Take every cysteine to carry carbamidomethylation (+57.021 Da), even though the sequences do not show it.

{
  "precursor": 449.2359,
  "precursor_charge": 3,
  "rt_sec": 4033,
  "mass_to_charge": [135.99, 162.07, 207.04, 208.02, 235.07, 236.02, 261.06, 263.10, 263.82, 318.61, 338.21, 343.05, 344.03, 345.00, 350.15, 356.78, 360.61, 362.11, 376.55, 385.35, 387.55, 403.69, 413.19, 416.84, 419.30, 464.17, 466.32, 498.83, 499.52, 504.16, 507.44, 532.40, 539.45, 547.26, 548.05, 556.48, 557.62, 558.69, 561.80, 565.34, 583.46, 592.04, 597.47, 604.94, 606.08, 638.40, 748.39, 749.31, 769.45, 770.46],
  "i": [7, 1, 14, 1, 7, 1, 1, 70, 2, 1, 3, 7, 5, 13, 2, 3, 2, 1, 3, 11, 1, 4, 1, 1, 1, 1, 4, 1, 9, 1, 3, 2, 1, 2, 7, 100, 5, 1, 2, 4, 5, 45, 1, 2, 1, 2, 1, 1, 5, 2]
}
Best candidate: YANDIGFVKYR, 0.99
PTMs: none
Elemental formula: C63H92N16O17
Error: +2.4 ppm
Matched intensity: 56%
From protein: Small ribosomal subunit protein uS14 (rps29, O74329)
Protein positions: 46-56
Precursor neutral mass: 1344.686 Da
Residues whose order the peaks leave open: D4-I5, Y10-R11
Peak annotations:
y9++: 556.48
y10++: 592.04
a2+: 207.04
y6++: 385.35
y8++: 499.52
b2+: 235.07
y6+: 769.45
y4+: 565.34
y3+: 466.32
y5++: 356.78
y2+: 338.21
y6+ isotope: 770.46

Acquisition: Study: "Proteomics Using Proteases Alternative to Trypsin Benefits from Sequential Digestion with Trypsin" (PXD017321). The sample was obtained from Schizosaccharomyces pombe OY26. Conditions of this sample: strain: oy26; material: whole cell lysate; extract: in-gel digest with GluC. The protease here was Glu-C. Run on LTQ Orbitrap Elite, fragmented with CID. Fragment masses are of low resolution, good to about 0.5 m/z.